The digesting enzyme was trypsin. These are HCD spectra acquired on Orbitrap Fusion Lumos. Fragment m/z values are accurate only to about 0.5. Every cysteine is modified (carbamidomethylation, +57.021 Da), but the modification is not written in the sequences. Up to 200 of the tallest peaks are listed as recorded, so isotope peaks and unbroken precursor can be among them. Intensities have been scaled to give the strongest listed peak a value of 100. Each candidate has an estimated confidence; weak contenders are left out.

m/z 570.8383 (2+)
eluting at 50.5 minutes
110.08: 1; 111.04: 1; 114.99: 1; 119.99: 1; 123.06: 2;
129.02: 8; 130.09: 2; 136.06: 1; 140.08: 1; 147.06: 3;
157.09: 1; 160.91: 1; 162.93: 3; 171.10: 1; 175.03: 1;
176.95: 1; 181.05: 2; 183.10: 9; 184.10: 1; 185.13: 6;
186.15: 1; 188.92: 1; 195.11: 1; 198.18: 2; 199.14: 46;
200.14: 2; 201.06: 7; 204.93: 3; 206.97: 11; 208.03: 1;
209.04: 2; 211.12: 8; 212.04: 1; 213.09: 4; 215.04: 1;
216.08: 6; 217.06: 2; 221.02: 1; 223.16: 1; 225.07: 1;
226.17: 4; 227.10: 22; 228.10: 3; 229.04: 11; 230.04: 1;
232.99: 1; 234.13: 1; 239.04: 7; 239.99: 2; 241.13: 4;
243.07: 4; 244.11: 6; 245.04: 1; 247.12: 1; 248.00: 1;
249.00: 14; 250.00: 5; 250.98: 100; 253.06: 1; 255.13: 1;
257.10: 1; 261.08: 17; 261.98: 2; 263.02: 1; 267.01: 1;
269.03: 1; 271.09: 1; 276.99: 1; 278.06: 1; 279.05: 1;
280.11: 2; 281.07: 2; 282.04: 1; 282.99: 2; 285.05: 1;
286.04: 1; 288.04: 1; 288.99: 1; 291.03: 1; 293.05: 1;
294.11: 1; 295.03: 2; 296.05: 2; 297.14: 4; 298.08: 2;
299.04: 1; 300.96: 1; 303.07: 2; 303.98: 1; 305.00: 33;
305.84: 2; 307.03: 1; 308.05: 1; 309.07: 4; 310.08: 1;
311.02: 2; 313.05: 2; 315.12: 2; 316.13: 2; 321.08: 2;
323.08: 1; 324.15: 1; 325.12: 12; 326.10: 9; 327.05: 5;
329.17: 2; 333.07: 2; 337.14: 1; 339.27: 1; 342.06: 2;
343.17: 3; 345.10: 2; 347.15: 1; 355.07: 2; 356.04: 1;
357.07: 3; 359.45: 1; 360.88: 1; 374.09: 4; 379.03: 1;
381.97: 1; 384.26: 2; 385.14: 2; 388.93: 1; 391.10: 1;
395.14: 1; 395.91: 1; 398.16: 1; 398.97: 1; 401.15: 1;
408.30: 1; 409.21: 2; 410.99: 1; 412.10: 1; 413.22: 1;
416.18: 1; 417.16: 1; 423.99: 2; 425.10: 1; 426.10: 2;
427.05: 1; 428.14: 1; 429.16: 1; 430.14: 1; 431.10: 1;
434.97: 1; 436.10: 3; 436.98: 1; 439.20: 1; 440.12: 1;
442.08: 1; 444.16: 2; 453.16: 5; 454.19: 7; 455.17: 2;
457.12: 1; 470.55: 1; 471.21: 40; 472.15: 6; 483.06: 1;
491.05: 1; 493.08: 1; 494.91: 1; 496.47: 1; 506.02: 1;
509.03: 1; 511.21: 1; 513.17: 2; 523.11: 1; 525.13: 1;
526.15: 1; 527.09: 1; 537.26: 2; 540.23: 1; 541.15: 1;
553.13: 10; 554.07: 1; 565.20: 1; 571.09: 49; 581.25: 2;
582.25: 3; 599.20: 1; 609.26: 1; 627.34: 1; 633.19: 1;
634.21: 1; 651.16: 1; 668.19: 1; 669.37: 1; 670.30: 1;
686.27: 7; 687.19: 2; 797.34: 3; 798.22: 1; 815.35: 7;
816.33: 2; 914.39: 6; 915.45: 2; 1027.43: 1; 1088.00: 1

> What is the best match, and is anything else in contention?
  LLVESQPLNK (confidence 0.99)

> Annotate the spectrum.
129.02 = y1-H2O | 147.06 = y1 | 199.14 = a2 | 209.04 = b2-H2O | 227.10 = b2 | 243.07 = y2-H2O | 244.11 = y2-NH3 | 261.08 = y2 | 357.07 = y3-NH3 | 374.09 = y3 | 453.16 = y4-H2O | 454.19 = y4-NH3 | 455.17 = b4 | 471.21 = y4 | 472.15 = y4 M+1 | 581.25 = y5-H2O | 582.25 = y5-NH3 | 686.27 = y6 | 687.19 = y6 M+1 | 797.34 = y7-H2O | 798.22 = y7-H2O M+1 | 815.35 = y7 | 816.33 = y7 M+1 | 914.39 = y8 | 915.45 = y8 M+1